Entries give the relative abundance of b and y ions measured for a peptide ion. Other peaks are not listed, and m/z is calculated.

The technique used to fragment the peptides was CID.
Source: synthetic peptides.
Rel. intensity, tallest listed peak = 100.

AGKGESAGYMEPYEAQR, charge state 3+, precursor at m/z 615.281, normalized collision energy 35
(175.119,1) y1;
(222.116,1) b5(2+);
(252.132,1) y4(2+);
(257.161,2) b3;
(301.151,1) b7(2+);
(303.178,4) y2;
(314.182,1) b4;
(329.661,1) b8(2+);
(333.664,2) y5(2+);
(374.215,8) y3;
(382.190,70) y6(2+);
(411.193,5) b9(2+);
(443.225,4) b5;
(446.712,7) y7(2+);
(476.713,9) b10(2+);
(503.257,15) y4;
(512.232,9) y8(2+);
(530.257,3) b6;
(541.235,83) b11(2+);
(589.761,7) b12(2+);
(593.763,4) y9(2+);
(601.294,4) b7;
(622.274,1) y10(2+);
(657.793,1) y11(2+);
(658.315,5) b8;
(666.321,8) y5;
(671.293,3) b13(2+);
(701.309,2) y12(2+);
(735.814,6) b14(2+);
(763.373,100) y6;
(771.332,4) b15(2+);
(794.341,1) y14(2+);
(821.379,18) b9;
(835.362,4) b16(2+);
(858.388,1) y15(2+);
(886.899,1) y16(2+);
(892.416,19) y7;
(952.419,12) b10;
(1023.456,5) y8;
(1081.462,24) b11;
(1186.520,1) y9;
(1243.541,1) y10;
(1341.578,1) b13

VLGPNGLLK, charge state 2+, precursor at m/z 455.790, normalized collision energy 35
(147.113,1) y1;
(213.160,41) b2;
(260.197,1) y2;
(270.181,5) b3;
(272.676,1) y5(2+);
(321.203,1) y6(2+);
(349.713,13) y7(2+);
(367.234,1) b4;
(373.281,1) y3;
(406.255,17) y8(2+);
(430.302,1) y4;
(481.277,1) b5;
(538.298,1) b6;
(544.345,1) y5;
(641.398,11) y6;
(651.382,1) b7;
(698.420,100) y7;
(764.466,3) b8;
(811.504,6) y8

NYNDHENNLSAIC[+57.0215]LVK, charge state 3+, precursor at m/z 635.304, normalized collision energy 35
(246.181,2) y2;
(260.152,1) y4(2+);
(278.114,3) b2;
(316.694,1) y5(2+);
(352.212,1) y6(2+);
(359.265,2) y3;
(387.146,4) b6(2+);
(392.156,1) b3;
(395.728,4) y7(2+);
(444.168,1) b7(2+);
(452.270,2) y8(2+);
(501.189,15) b8(2+);
(507.183,1) b4;
(509.292,2) y9(2+);
(519.296,9) y4;
(557.731,65) b9(2+);
(566.313,1) y10(2+);
(601.247,16) b10(2+);
(632.380,1) y5;
(644.242,1) b5;
(693.308,5) b12(2+);
(699.364,1) y12(2+);
(703.417,24) y6;
(773.285,2) b6;
(773.323,2) b13(2+);
(790.449,100) y7;
(813.899,27) y14(2+);
(829.865,4) b14(2+);
(879.399,12) b15(2+);
(887.328,3) b7;
(895.431,3) y15(2+);
(903.533,5) y8;
(1001.371,8) b8;
(1017.576,4) y9;
(1114.455,2) b9;
(1131.619,1) y10;
(1201.487,1) b10;
(1272.524,1) b11;
(1385.608,1) b12

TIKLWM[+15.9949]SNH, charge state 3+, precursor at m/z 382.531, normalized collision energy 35
(156.077,1) y1;
(172.121,1) b3(2+);
(179.079,1) y3(2+);
(215.139,7) b2;
(252.597,1) y4(2+);
(270.120,1) y2;
(321.702,2) b5(2+);
(343.234,1) b3;
(345.637,1) y5(2+);
(357.152,3) y3;
(395.220,1) b6(2+);
(402.179,1) y6(2+);
(438.736,1) b7(2+);
(456.318,1) b4;
(466.226,100) y7(2+);
(495.758,1) b8(2+);
(504.187,2) y4;
(522.768,10) y8(2+);
(642.397,1) b5;
(690.266,1) y5;
(789.433,1) b6;
(803.350,1) y6;
(876.465,1) b7

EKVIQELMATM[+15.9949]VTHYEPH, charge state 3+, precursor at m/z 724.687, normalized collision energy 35
(253.130,24) y2;
(258.145,4) b2;
(273.121,1) y4(2+);
(357.213,9) b3;
(364.203,3) b6(2+);
(382.172,2) y3;
(392.175,4) y6(2+);
(470.297,6) b4;
(486.265,2) b8(2+);
(515.227,2) y8(2+);
(545.235,12) y4;
(565.750,7) y9(2+);
(572.308,2) b10(2+);
(598.356,8) b5;
(601.269,15) y10(2+);
(666.789,23) y11(2+);
(682.294,27) y5;
(695.359,4) b12(2+);
(723.331,1) y12(2+);
(727.398,1) b6;
(783.342,11) y6;
(787.853,23) y13(2+);
(814.413,7) b14(2+);
(840.483,5) b7;
(851.882,50) y14(2+);
(882.410,10) y7;
(895.944,5) b15(2+);
(908.424,71) y15(2+);
(957.958,86) y16(2+);
(960.466,100) b16(2+);
(971.523,4) b8;
(1008.992,8) b17(2+);
(1029.446,5) y8;
(1042.560,2) b9;
(1130.494,4) y9;
(1143.608,2) b10;
(1201.531,2) y10;
(1290.643,1) b11;
(1332.571,2) y11;
(1389.712,1) b12;
(1490.759,1) b13;
(1574.698,1) y13

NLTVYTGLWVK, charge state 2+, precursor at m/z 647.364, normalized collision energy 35
(228.134,23) b2;
(246.181,5) y2;
(329.182,12) b3;
(352.211,1) y6(2+);
(428.250,9) b4;
(432.261,19) y3;
(483.276,1) y8(2+);
(533.800,8) y9(2+);
(545.345,7) y4;
(590.342,6) y10(2+);
(591.314,7) b5;
(602.366,28) y5;
(692.361,8) b6;
(703.414,22) y6;
(749.383,3) b7;
(862.467,12) b8;
(866.477,84) y7;
(965.545,50) y8;
(1048.546,16) b9;
(1066.593,100) y9;
(1147.615,17) b10

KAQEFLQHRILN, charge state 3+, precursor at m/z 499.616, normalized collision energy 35
(200.139,2) b2;
(229.124,4) b4(2+);
(246.145,5) y2;
(258.169,6) y4(2+);
(302.658,2) b5(2+);
(326.698,12) y5(2+);
(328.198,3) b3;
(359.200,5) b6(2+);
(359.229,5) y3;
(390.727,5) y6(2+);
(423.229,3) b7(2+);
(447.269,8) y7(2+);
(457.241,10) b4;
(491.759,20) b8(2+);
(515.330,14) y4;
(520.804,12) y8(2+);
(569.809,19) b9(2+);
(585.325,9) y9(2+);
(604.309,21) b5;
(626.352,25) b10(2+);
(649.354,19) y10(2+);
(652.389,33) y5;
(682.893,59) b11(2+);
(684.873,100) y11(2+);
(717.393,11) b6;
(780.448,8) y6;
(845.452,6) b7;
(893.532,2) y7;
(982.510,1) b8;
(1040.600,1) y8;
(1169.643,1) y9

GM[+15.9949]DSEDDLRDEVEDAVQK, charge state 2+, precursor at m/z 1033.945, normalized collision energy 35
(320.091,1) b3;
(374.240,6) y3;
(407.123,2) b4;
(445.277,35) y4;
(518.206,3) b9(2+);
(536.166,1) b5;
(560.304,15) y5;
(594.796,2) y10(2+);
(640.241,2) b11(2+);
(651.193,15) b6;
(651.338,15) y11(2+);
(689.346,12) y6;
(689.775,12) b12(2+);
(708.852,13) y12(2+);
(754.296,8) b13(2+);
(766.220,18) b7;
(766.365,18) y13(2+);
(788.415,12) y7;
(811.810,4) b14(2+);
(830.887,5) y14(2+);
(847.328,12) b15(2+);
(874.403,100) y15(2+);
(879.304,4) b8;
(896.863,4) b16(2+);
(917.457,22) y8;
(931.916,14) y16(2+);
(960.892,6) b17(2+);
(1005.434,6) y17(2+);
(1150.432,14) b10;
(1188.585,6) y10;
(1279.474,9) b11;
(1301.670,48) y11;
(1378.543,14) b12;
(1416.697,20) y12;
(1507.585,19) b13;
(1531.724,4) y13;
(1622.612,39) b14;
(1660.766,1) y14;
(1693.649,12) b15;
(1747.798,1) y15;
(1792.718,32) b16;
(1920.776,6) b17

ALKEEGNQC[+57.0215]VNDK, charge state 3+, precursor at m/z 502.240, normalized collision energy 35
(147.113,1) y1;
(157.115,7) b3(2+);
(185.128,9) b2;
(188.595,1) y3(2+);
(238.129,1) y4(2+);
(262.140,4) y2;
(286.158,1) b5(2+);
(313.223,1) b3;
(314.669,1) b6(2+);
(318.145,6) y5(2+);
(371.690,7) b7(2+);
(376.183,24) y3;
(382.174,15) y6(2+);
(435.719,28) b8(2+);
(439.195,6) y7(2+);
(442.266,2) b4;
(467.706,10) y8(2+);
(475.251,32) y4;
(515.735,6) b9(2+);
(532.227,2) y9(2+);
(565.269,4) b10(2+);
(571.309,7) b5;
(596.749,3) y10(2+);
(622.290,2) b11(2+);
(628.330,4) b6;
(635.282,40) y5;
(660.796,100) y11(2+);
(679.804,7) b12(2+);
(717.338,6) y12(2+);
(742.373,9) b7;
(763.340,8) y6;
(870.432,2) b8;
(877.383,1) y7;
(934.405,1) y8;
(1030.462,1) b9;
(1063.447,1) y9;
(1129.531,1) b10;
(1192.490,1) y10

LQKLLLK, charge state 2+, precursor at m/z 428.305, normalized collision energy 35
(147.113,9) y1;
(242.150,40) b2;
(242.168,40) b4(2+);
(260.197,10) y2;
(298.710,1) b5(2+);
(307.734,1) y5(2+);
(355.252,3) b6(2+);
(370.245,3) b3;
(371.763,9) y6(2+);
(373.281,9) y3;
(483.329,6) b4;
(486.365,26) y4;
(596.413,29) b5;
(614.460,100) y5;
(709.497,25) b6;
(742.519,9) y6

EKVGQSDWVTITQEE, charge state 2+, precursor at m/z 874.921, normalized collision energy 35
(258.145,1) b2;
(277.103,5) y2;
(357.213,3) b3;
(405.162,8) y3;
(414.235,1) b4;
(506.209,54) y4;
(515.254,1) b9(2+);
(542.293,3) b5;
(565.777,1) b10(2+);
(619.293,12) y5;
(622.320,1) b11(2+);
(629.325,3) b6;
(720.341,54) y6;
(736.873,10) b13(2+);
(744.352,17) b7;
(801.394,37) b14(2+);
(810.399,5) y14(2+);
(819.409,13) y7;
(930.432,11) b8;
(1005.489,11) y8;
(1029.500,60) b9;
(1120.516,2) y9;
(1130.548,20) b10;
(1207.548,17) y10;
(1243.632,100) b11;
(1335.606,1) y11;
(1344.679,23) b12;
(1392.628,4) y12;
(1472.738,13) b13;
(1491.696,9) y13;
(1601.781,1) b14

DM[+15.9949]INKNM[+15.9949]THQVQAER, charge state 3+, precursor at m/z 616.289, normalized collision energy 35
(175.119,3) y1;
(252.132,1) y4(2+);
(263.070,27) b2;
(304.162,3) y2;
(365.696,2) y6(2+);
(375.199,12) y3;
(376.154,9) b3;
(434.225,30) y7(2+);
(440.189,3) b7(2+);
(484.749,16) y8(2+);
(490.197,4) b4;
(503.257,37) y4;
(558.267,12) y9(2+);
(559.242,25) b9(2+);
(602.326,71) y5;
(615.288,1) y10(2+);
(618.292,1) b5;
(623.271,12) b10(2+);
(672.805,7) b11(2+);
(679.336,33) y11(2+);
(730.384,78) y6;
(732.334,10) b6;
(736.357,100) y12(2+);
(736.835,100) b12(2+);
(772.353,7) b13(2+);
(792.899,100) y13(2+);
(836.875,28) b14(2+);
(866.417,1) y14(2+);
(867.443,18) y7;
(879.370,4) b7;
(968.491,6) y8;
(980.418,7) b8;
(1115.526,1) y9;
(1117.476,4) b9;
(1229.569,2) y10;
(1245.535,1) b10;
(1344.604,1) b11

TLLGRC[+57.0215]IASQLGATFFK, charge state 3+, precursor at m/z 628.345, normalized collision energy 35
(215.139,6) b2;
(271.652,1) y4(2+);
(294.181,2) y2;
(307.171,1) y5(2+);
(328.223,2) b3;
(335.682,1) y6(2+);
(351.192,1) b6(2+);
(385.245,1) b4;
(392.224,3) y7(2+);
(407.734,3) b7(2+);
(441.250,5) y3;
(443.252,11) b8(2+);
(456.253,3) y8(2+);
(486.768,3) b9(2+);
(499.769,7) y9(2+);
(535.287,3) y10(2+);
(542.297,19) y4;
(550.798,43) b10(2+);
(591.830,3) y11(2+);
(607.340,100) b11(2+);
(613.334,15) y5;
(635.850,2) b12(2+);
(670.356,90) y6;
(671.369,45) b13(2+);
(701.376,2) b6;
(721.893,4) b14(2+);
(749.895,2) y13(2+);
(778.406,18) y14(2+);
(783.440,24) y7;
(795.427,4) b15(2+);
(814.460,5) b7;
(834.948,71) y15(2+);
(868.961,5) b16(2+);
(885.497,13) b8;
(891.490,1) y16(2+);
(911.499,4) y8;
(972.530,3) b9;
(998.531,9) y9;
(1069.568,3) y10;
(1100.588,3) b10;
(1213.672,1) b11;
(1341.731,1) b13